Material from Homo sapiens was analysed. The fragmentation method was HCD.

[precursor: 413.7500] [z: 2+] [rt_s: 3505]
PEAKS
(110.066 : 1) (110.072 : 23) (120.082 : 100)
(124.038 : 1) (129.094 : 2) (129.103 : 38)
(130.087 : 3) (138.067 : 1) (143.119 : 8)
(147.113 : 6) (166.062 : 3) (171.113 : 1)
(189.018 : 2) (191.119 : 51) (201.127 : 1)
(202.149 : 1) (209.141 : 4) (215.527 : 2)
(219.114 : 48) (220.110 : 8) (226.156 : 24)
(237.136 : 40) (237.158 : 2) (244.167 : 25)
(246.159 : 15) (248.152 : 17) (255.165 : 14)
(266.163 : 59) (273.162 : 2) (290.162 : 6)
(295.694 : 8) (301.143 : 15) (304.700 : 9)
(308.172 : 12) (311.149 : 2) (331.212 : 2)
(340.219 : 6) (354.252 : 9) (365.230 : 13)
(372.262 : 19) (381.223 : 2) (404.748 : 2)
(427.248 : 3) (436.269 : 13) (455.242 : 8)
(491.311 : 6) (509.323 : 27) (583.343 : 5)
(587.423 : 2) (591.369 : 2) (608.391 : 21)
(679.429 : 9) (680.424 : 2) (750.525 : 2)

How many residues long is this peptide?
Peptide length = 7 residues.

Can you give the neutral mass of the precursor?
Multiplying (m/z − 1.00728) by 2 gives a neutral mass of 825.485 Da.

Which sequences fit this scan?
FAVHKPK (90%)

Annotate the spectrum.
147.113 y1, 244.167 y2, 372.262 y3, 509.323 y4, 255.165 y4²⁺, 608.391 y5, 304.700 y5²⁺, 679.429 y6, 340.219 y6²⁺, 219.114 b2, 455.242 b4, 583.343 b5, 129.103 y1-H2O, 130.087 y1-NH3, 226.156 y2-H2O, 354.252 y3-H2O, 491.311 y4-H2O, 591.369 y5-NH3, 191.119 a2, 427.248 a4, 404.748 precursor-H2O²⁺, 143.119 internal AV-CO, 171.113 internal AV, 209.141 internal VH-CO, 237.136 internal VH, 266.163 internal HK, 308.172 internal AVH, 365.230 internal VHK, 436.269 internal AVHK, 110.072 H immonium, 120.082 F immonium

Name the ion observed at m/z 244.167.
m/z 244.167, ion y2, the last 2 residues (PK), charge 1+.

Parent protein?
Pseudouridylate synthase TRUB1 (TRUB1, Q8WWH5), residues 72 to 78.

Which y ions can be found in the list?
y1, y2, y3, y4, y5 and y6.

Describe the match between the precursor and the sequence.
Error in ppm: -0.8 (calculated m/z 413.7503).